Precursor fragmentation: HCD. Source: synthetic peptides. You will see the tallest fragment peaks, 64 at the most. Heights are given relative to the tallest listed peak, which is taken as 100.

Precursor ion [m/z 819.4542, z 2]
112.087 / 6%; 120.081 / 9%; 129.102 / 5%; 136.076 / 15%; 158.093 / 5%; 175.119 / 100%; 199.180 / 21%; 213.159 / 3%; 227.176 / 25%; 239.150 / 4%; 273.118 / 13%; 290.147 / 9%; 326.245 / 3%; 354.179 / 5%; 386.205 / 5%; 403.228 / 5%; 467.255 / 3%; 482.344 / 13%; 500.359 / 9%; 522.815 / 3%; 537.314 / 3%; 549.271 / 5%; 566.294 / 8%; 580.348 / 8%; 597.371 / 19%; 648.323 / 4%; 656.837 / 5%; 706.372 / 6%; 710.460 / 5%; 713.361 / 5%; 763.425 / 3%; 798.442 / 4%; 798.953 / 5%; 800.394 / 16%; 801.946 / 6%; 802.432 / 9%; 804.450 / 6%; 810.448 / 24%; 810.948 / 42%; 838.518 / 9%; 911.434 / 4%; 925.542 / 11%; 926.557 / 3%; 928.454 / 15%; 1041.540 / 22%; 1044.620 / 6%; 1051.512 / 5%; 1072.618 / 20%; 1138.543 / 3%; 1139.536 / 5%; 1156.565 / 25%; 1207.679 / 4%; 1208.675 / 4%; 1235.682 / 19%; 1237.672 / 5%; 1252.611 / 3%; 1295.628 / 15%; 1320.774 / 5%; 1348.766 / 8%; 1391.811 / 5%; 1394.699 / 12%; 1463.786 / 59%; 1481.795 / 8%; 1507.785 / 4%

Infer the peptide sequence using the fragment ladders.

From precursor m/z 819.4542 and charge 2+, the neutral mass comes to 1636.894 Da.

Start at 19.018 (water plus a proton) and follow the y series from the C-terminus:
y1 175.119: +156.101 = R
y2 290.147: +115.028 = D
y3 403.228: +113.081 = L/I
y4 566.294: +163.066 = Y
y5 713.361: +147.067 = F
y6 800.394: +87.033 = S
y7 928.454: +128.060 = Q
y8 1041.540: +113.086 = L/I
y9 1156.565: +115.025 = D
Subtracting the last y ion from MH+: 481.34 = a gap (residues unknown)

The b series goes from the N-terminus, and its starting value is a proton (1.007):
b2 227.176: +226.169 = possibly L/I + L/I
b3 326.245: +99.069 = V
b4 482.344: +156.099 = R
b5 597.371: +115.027 = D
b6 710.460: +113.089 = L/I
b7 838.518: +128.058 = Q
b8 925.542: +87.024 = S
b9 1072.618: +147.076 = F
b10 1235.682: +163.064 = Y
b11 1348.766: +113.084 = L/I
b12 1463.786: +115.020 = D
Taking water and the last b ion from MH+ leaves 156.10 = R

These singly charged ions give only part of the sequence: [226.169]VRDLQSFYLDR. I and L are not distinguished.

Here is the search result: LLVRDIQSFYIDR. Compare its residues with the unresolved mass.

Gap 226.169 -> LL (226.168)
Calculated mass 1636.894 Da; observed 1636.894 Da.

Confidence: 99%
Fragment annotation:
- y1, 175.119
- b12, 1463.786
- precursor-NH3 2+, 810.948
- y9, 1156.565
- b2, 227.176
- precursor-H2O 2+, 810.448
- y8, 1041.540
- a2, 199.180
- b9, 1072.618
- b5, 597.371
- b10, 1235.682
- y6, 800.394
- y10-NH3, 1295.628
- y7, 928.454
- Imm-Y, 136.076
- y2-NH3, 273.118
- b4, 482.344
- y11-NH3, 1394.699
- b8, 925.542
- b7, 838.518
- Imm-F, 120.081
- y2, 290.147
- y4, 566.294
- b11, 1348.766
- b5-NH3, 580.348
- a9, 1044.620
- y11 2+, 706.372
- Imm-R-NH3, 112.087
- y10 2+, 656.837
- y3, 403.228
- y3-NH3, 386.205
- y5, 713.361
- a11, 1320.774
- y9-NH3, 1139.536
- b6, 710.460
- y1-NH3, 158.093
- y4-NH3, 549.271
- a10 13C, 1208.675
- y12-NH3, 1507.785
- y7-NH3, 911.434
- a10, 1207.679
- y10-NH3 2+, 648.323
- b3, 326.245
- int. LV, 213.159